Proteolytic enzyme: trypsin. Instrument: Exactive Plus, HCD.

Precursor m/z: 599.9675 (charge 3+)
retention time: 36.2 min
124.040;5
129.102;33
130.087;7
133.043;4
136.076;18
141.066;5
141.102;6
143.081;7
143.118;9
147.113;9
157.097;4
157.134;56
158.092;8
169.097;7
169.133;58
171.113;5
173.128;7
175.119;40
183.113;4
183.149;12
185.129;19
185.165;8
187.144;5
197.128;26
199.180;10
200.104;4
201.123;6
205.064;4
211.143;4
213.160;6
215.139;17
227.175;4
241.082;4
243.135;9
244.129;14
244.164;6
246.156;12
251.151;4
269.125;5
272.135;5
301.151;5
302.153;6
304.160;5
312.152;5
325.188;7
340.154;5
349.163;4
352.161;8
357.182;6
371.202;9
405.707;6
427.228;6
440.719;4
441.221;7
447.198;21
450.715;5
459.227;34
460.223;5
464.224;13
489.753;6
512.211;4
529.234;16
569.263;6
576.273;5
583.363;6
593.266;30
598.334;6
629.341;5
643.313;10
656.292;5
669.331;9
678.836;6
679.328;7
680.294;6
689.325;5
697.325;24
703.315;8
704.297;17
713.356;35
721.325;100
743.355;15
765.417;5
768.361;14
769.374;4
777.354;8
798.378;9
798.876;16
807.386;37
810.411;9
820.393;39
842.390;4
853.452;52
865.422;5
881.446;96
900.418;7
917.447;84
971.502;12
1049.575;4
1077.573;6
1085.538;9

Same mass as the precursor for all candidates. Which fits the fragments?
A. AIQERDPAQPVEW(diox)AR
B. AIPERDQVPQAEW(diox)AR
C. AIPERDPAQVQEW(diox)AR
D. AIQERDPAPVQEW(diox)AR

The answer is AIQERDPAPVQEW(diox)AR, option D. Matching the b and y ions to the spectrum gives 18 for A, 8 for B, 10 for C and 21 for D.

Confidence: 90%
Matched peaks: 141.102: int(PA-CO), 157.134: a2, 158.092: y1-NH3, 169.097: int(PA), 169.133: int(PV-CO), 175.119: y1, 185.129: b2, 197.128: int(PV), 246.156: y2, 272.135: int(RD), 325.188: int(PVQ), 352.161: y5-H2O(2+), 357.182: b6(2+), 405.707: b7(2+), 447.198: y3-NH3, 450.715: y7-NH3(2+), 459.227: y7(2+), 464.224: y3, 489.753: b9(2+), 529.234: int(QERD), 593.266: y4, 598.334: b5, 678.836: y11(2+), 703.315: y5-H2O, 704.297: y5-NH3, 713.356: b6, 721.325: y5, 743.355: y12(2+), 768.361: b13-NH3(2+), 798.378: y13-H2O(2+), 798.876: y13-NH3(2+), 807.386: y13(2+), 810.411: b7, 820.393: y6, 853.452: a8, 881.446: b8, 900.418: y7-NH3, 917.447: y7, 1049.575: a10, 1077.573: b10, 1085.538: y9